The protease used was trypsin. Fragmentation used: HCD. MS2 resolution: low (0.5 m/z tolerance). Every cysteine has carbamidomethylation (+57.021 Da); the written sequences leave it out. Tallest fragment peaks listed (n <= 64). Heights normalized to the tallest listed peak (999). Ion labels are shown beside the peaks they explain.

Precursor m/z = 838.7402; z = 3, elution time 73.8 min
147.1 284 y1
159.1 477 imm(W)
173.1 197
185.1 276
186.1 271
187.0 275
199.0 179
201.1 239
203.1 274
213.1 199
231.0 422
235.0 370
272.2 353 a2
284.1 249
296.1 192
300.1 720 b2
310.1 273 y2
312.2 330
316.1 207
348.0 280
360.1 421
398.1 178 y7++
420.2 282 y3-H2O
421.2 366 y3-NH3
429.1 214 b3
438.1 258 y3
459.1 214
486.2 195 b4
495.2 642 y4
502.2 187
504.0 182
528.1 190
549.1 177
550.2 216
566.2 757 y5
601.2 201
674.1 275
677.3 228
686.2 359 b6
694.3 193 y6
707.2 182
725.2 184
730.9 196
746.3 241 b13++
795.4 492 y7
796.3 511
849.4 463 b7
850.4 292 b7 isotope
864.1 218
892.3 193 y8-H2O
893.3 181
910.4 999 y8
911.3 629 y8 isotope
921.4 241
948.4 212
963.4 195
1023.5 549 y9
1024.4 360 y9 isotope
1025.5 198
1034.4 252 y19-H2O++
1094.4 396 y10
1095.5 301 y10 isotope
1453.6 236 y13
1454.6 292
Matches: {"IWEGEAYLVTEEALDTQAGQYK": "99%"}
PTMs: none
Molecular formula: C113H168N26O39
Precursor mass error: +1.0 ppm
Share of listed intensity explained: 55%
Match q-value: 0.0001